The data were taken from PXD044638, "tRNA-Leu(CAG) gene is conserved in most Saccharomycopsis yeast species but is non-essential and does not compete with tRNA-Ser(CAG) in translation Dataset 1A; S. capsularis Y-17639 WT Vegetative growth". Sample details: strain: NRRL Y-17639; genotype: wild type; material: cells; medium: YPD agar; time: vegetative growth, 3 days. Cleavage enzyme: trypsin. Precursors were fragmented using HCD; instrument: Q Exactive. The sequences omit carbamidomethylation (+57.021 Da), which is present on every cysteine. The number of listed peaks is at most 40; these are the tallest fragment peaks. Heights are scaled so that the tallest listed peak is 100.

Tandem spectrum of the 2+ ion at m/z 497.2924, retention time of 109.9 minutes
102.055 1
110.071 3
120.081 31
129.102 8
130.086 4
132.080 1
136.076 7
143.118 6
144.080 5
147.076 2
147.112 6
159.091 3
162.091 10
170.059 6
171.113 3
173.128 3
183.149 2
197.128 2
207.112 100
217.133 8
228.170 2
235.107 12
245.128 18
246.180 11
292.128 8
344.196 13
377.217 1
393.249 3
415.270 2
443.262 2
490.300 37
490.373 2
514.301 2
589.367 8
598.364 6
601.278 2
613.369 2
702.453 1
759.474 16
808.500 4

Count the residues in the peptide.
9 residues.

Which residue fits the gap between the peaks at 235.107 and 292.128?
Observed 57.021, residue mass 57.021, matched to glycine (G).

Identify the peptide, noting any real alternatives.
SFGIVPFVK (prob. 99%)

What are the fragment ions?
imm. F (120.081), y1-H2O (129.102), y1-NH3 (130.086), int(GI-CO) (143.118), y1 (147.112), int(GI) (171.113), int(VP) (197.128), a2 (207.112), int(PF-CO) (217.133), y2-H2O (228.170), b2 (235.107), int(PF) (245.128), y2 (246.180), b3 (292.128), int(VPF) (344.196), y3 (393.249), int(VPFV) (443.262), y4 (490.300), y5 (589.367), y6 (702.453), y7 (759.474)